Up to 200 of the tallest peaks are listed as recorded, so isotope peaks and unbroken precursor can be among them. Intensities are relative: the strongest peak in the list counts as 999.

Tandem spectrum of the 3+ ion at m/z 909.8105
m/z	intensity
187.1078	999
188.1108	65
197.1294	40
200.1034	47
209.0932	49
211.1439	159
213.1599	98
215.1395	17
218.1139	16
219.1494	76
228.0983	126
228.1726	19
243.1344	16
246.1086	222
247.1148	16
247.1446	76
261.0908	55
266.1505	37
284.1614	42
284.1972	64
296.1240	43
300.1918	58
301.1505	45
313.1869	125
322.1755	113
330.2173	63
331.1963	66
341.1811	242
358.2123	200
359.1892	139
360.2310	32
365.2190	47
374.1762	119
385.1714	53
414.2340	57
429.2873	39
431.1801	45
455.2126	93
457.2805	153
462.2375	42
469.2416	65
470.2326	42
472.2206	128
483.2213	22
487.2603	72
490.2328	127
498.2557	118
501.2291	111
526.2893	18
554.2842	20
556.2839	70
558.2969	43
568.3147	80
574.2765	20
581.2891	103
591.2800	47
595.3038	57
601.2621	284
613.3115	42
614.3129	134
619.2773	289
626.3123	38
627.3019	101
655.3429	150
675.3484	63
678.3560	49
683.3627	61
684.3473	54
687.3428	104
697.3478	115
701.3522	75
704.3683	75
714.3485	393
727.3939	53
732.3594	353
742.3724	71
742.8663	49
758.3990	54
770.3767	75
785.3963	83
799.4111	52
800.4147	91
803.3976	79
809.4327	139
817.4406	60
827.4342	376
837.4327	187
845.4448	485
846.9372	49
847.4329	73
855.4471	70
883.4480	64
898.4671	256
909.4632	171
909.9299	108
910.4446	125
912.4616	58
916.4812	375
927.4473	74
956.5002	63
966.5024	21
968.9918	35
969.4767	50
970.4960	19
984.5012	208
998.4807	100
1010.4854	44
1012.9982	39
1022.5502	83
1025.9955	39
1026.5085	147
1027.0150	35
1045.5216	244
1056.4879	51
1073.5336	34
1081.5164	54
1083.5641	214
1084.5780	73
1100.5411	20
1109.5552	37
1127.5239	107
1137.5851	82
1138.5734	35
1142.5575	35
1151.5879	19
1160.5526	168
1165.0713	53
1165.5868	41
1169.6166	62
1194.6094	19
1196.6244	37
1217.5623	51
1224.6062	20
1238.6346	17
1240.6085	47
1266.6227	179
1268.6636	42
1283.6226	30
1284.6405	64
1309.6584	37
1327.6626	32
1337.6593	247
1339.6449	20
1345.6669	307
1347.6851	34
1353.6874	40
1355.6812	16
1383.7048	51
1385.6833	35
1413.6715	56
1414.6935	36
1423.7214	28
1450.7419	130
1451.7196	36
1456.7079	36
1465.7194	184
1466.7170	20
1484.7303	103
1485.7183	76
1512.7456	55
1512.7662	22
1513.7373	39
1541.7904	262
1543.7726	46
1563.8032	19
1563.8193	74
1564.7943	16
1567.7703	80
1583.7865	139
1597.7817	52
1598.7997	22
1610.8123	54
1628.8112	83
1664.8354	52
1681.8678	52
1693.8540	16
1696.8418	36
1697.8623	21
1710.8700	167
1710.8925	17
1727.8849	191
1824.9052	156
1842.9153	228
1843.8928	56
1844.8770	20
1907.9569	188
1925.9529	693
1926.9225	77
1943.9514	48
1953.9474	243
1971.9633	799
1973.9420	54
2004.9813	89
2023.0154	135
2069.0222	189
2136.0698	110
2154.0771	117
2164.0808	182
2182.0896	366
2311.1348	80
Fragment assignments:
- y2, 187.1078
- y2 M+1, 188.1108
- internal-PV, 197.1294
- internal-PL, 211.1439
- internal-VI, 213.1599
- internal-TI, 215.1395
- a3, 218.1139
- internal-FV-CO, 219.1494
- b3-H2O, 228.0983
- internal-EL, 243.1344
- b3, 246.1086
- b3 M+1, 247.1148
- internal-FV, 247.1446
- internal-ME, 261.0908
- internal-PVS-H2O, 266.1505
- internal-PVS, 284.1614
- internal-VIA, 284.1972
- y3, 300.1918
- internal-DGK, 301.1505
- a4, 331.1963
- b4-H2O, 341.1811
- internal-PLF, 358.2123
- b4, 359.1892
- internal-LFV, 360.2310
- internal-IME, 374.1762
- internal-SVDT(fo), 431.1801
- internal-DT(fo)PL, 455.2126
- internal-PLFV, 457.2805
- a5, 462.2375
- b5-H2O, 472.2206
- internal-IMEL, 487.2603
- b5, 490.2328
- internal-PVSVD, 498.2557
- a6, 591.2800
- b6-H2O, 601.2621
- b6, 619.2773
- internal-PVSVDT(fo), 627.3019
- a7, 704.3683
- b7-H2O, 714.3485
- b7, 732.3594
- b8-H2O, 827.4342
- b8, 845.4448
- b17-H2O^2+, 855.4471
- b9-H2O, 898.4671
- b9, 916.4812
- b20-H2O^2+, 1025.9955
- b10, 1045.5216
- b11, 1160.5526
- b12, 1217.5623
- b13-H2O, 1327.6626
- b13, 1345.6669
- b15, 1541.7904
- b16-H2O, 1610.8123
- b16, 1628.8112
- b17-NH3, 1710.8700
- b17, 1727.8849
- b18-H2O, 1824.9052
- b18, 1842.9153
- a19, 1943.9514
- b19-H2O, 1953.9474
- b19, 1971.9633
- b20, 2069.0222
- b21-H2O, 2164.0808
- b21, 2182.0896
- b22-H2O, 2311.1348
Candidates:
- SGTIMELLAEDGKPVSVDT(fo)PLFVIAP | high
Modified residues: formylation on T19
Theoretical neutral mass: 2726.4088 Da
Error: +0.3 ppm
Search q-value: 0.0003
Order taken from the database: S1-T3, P14-V15, F22-V23, A25-P26

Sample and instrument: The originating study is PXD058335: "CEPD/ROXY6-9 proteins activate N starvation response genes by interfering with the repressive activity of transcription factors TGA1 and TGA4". The sample was prepared from Arabidopsis thaliana. Conditions of this sample: strain: Col-0; material: root; treatment: biotin 150 µM, 1 h; extract: streptavidin pull-down of biotinylated proteins. The proteins underwent trypsin digestion. These spectra were measured on Q Exactive HF. Note that fragments of known charge are reported as if singly charged.